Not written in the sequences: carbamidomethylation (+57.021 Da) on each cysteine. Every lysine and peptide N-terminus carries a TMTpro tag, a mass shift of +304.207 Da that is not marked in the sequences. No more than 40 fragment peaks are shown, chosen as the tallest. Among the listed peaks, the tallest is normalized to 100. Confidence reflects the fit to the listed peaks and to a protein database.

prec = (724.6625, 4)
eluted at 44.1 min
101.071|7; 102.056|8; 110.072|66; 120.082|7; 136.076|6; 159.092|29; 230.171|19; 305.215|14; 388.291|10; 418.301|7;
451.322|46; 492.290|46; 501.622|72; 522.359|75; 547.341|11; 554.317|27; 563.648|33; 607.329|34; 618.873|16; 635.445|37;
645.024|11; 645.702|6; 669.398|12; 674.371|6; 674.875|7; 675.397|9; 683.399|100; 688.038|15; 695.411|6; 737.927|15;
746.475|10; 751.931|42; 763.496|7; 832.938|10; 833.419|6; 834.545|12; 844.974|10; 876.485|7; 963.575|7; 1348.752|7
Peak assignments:
b6 2+	683.40
y2	522.36
b7 3+	501.62
imm(H)	110.07
y1	451.32
b7 2+	751.93
y3	635.45
b9 3+	607.33
b8 3+	563.65
imm(W)	159.09
b5 2+	618.87
b11 3+	688.04
cleaved tag	305.22
y5	834.55
b10 3+	645.02
b2	547.34
b8 2+	844.97
y4-NH3	746.48
b3	675.40
imm(E)	102.06
y6	963.58
b1	418.30
y4	763.50
b6-NH3	1348.75
imm(Q)	101.07
Best candidate: LEQEKEHWMLEAQLAK (confident, 99%)
Mods: only the fixed ones | Elemental formula: C112[13C]21H214N26[15N]6O36S | Calculated monoisotopic mass: 2894.6146 Da | Precursor error: +2.2 ppm | Backbone bonds with an ion: 14 of 15 | Protein: Protein phosphatase 1 regulatory subunit 21 (Ppp1r21, Q3TDD9) | Residues: 575-590 | Precursor neutral mass: 2894.621 Da | Order not shown by the fragments: E4-K5

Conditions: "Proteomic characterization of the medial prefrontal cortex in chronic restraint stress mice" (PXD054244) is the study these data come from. Taxon: Mus musculus. Sample conditions: material: medial prefrontal cortex. Digestion: trypsin. MS used: Orbitrap Fusion Lumos.